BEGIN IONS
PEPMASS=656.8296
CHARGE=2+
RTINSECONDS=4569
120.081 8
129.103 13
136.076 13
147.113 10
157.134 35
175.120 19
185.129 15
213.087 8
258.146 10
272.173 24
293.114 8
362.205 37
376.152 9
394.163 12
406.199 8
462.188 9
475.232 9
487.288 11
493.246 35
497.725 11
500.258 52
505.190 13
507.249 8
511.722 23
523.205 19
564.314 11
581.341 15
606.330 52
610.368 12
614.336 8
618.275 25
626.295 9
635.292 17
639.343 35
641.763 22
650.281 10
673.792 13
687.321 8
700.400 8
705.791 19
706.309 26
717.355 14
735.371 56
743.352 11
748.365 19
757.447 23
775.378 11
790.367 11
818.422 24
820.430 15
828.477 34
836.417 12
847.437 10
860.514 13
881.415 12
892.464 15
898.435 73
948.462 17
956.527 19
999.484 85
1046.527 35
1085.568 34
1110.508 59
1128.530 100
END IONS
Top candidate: AIETYELMSQK
Posterior probability: 0.99
Alternatives: none close
Elemental formula: C57H93N13O20S | Bond coverage: 8 of 10 | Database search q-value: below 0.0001 | Protein: Ribonucleoside-diphosphate reductase (BN1205_013310, B9PYC5) | Location: 243-253 | Species: Toxoplasma gondii | Neutral mass: 1311.645 Da
Assignments:
1128.53  y9
999.48  y8
898.44  y7
1110.51  y9-H2O
735.37  y6
606.33  y5
362.21  y3
493.25  y4
157.13  a2
523.21  internal-ETYE
185.13  b2
129.10  y1-H2O
136.08  immonium Y
394.16  internal-ETY
881.42  y7-NH3
147.11  y1
258.15  y2-NH3
376.15  internal-ETY-H2O
475.23  y4-H2O
406.20  internal-YEL
293.11  internal-YE
507.25  internal-IETY

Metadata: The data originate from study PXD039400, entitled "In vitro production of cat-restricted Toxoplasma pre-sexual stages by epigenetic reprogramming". The study's record names Homo sapiens and Toxoplasma gondii RH. Digestion: trypsin. Instrument used: Q Exactive HF.